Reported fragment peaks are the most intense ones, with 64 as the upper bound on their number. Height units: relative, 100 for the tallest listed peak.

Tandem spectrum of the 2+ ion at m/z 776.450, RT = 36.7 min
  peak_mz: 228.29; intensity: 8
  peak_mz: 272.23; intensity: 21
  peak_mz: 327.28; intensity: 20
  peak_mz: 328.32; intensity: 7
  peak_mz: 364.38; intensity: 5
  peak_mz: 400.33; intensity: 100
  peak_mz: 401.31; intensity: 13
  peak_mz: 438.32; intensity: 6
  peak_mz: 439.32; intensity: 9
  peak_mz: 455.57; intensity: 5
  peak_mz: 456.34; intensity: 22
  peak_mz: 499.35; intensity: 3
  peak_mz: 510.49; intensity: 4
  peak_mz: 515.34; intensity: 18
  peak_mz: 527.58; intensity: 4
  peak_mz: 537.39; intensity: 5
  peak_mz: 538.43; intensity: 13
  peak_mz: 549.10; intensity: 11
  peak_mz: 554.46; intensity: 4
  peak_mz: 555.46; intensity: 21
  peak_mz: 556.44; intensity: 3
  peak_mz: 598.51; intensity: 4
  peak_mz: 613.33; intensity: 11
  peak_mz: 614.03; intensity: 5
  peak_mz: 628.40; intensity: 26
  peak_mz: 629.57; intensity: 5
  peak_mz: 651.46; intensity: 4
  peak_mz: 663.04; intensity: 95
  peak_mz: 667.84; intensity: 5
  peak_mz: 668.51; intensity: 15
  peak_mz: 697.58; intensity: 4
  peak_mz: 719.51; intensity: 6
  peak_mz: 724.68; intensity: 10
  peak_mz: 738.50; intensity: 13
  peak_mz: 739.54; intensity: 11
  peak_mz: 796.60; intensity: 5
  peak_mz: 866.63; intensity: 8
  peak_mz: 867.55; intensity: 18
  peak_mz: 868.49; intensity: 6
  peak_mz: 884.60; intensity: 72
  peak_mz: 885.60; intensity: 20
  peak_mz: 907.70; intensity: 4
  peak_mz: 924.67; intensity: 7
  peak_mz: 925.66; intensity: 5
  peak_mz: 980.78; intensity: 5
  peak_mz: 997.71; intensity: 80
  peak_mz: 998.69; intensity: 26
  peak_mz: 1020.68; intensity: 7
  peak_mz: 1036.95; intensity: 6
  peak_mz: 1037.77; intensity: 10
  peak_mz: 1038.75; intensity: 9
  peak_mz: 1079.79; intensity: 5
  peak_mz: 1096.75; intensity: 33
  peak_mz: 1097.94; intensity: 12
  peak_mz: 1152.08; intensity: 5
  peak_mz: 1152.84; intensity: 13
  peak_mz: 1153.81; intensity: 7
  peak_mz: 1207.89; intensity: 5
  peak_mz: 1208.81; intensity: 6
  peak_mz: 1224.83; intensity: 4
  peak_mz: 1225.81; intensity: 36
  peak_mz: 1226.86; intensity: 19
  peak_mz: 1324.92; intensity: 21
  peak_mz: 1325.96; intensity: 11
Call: NIVQ[+0.9840]VIQQLDKPR
Estimated probability: 0.99
Chemical formula: C68H118N20O21 | Intensity explained: 90% | From protein: General secretion pathway protein D (gspD, Q1D9E0)
Ion assignments: [(228.29, "b2"), (272.23, "y2"), (327.28, "b3"), (400.33, "y3"), (401.31, "y3 13C"), (438.32, "b4-H2O"), (439.32, "b4-NH3"), (456.34, "b4"), (499.35, "y8^2"), (515.34, "y4"), (537.39, "b5-H2O"), (538.43, "b5-NH3"), (549.10, "y9^2"), (555.46, "b5"), (556.44, "b5 13C"), (613.33, "y10^2"), (628.40, "y5"), (629.57, "y5 13C"), (651.46, "b6-NH3"), (663.04, "y11^2"), (668.51, "b6"), (719.51, "y12^2"), (738.50, "y6-H2O"), (796.60, "b7"), (866.63, "y7-H2O"), (867.55, "y7-NH3"), (868.49, "y7-NH3 13C"), (884.60, "y7"), (885.60, "y7 13C"), (907.70, "b8-NH3"), (924.67, "b8"), (925.66, "b8 13C"), (997.71, "y8"), (998.69, "y8 13C"), (1020.68, "b9-NH3"), (1037.77, "b9"), (1079.79, "y9-NH3"), (1096.75, "y9"), (1097.94, "y9 13C"), (1152.84, "b10"), (1153.81, "b10 13C"), (1207.89, "y10-H2O"), (1208.81, "y10-NH3"), (1225.81, "y10"), (1226.86, "y10 13C"), (1324.92, "y11"), (1325.96, "y11 13C")]

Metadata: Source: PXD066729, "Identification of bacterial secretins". The sample: organism: Myxococcus xanthus; strain: DK1622; material: cell envelope. Peptides were generated by digestion with trypsin. MS instrument: LTQ Orbitrap Elite | fragmentation: CID. MS2 resolution: low (0.5 m/z tolerance).